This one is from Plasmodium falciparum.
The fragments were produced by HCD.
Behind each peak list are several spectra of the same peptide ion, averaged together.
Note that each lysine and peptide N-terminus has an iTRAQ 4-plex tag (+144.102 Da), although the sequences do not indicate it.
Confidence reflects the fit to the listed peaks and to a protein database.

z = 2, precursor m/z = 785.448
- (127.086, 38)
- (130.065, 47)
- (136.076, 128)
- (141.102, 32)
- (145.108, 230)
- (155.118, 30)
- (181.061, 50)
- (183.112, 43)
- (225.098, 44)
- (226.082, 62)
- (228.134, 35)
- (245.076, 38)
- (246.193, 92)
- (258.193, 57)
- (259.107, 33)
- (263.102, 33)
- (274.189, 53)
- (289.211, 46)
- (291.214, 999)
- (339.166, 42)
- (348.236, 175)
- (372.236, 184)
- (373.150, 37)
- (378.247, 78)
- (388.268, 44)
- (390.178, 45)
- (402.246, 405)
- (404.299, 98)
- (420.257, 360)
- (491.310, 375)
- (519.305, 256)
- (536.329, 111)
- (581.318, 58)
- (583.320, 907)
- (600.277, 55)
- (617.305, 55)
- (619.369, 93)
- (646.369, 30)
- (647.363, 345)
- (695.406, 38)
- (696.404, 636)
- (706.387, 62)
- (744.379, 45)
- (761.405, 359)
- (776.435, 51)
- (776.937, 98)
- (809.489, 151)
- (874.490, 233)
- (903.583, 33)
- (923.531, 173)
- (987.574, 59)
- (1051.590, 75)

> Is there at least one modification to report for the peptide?
None to report.

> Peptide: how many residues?
It contains 10 residues.

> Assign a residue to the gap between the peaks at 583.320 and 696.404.
The distance between the peaks is 113.084, which fits the residue mass of leucine or isoleucine (L/I), 113.084.

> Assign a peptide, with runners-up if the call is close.
INFQNILYEK - 0.99

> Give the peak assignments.
291.21: y1, 583.32: y3, 696.40: y4, 402.25: y2-H2O, 491.31: a3, 420.26: y2, 761.41: b5, 647.36: b4, 519.31: b3, 874.49: b6, 145.11: tag ion, 372.24: b2, 923.53: y6, 809.49: y5, 136.08: imm(Y), 776.94: precursor-NH3 2+, 619.37: a4, 1051.59: y7, 987.57: b7, 258.19: b1, 274.19: y1-NH3, 776.44: precursor-H2O 2+, 390.18: int NFQ, 744.38: b5-NH3, 228.13: int NI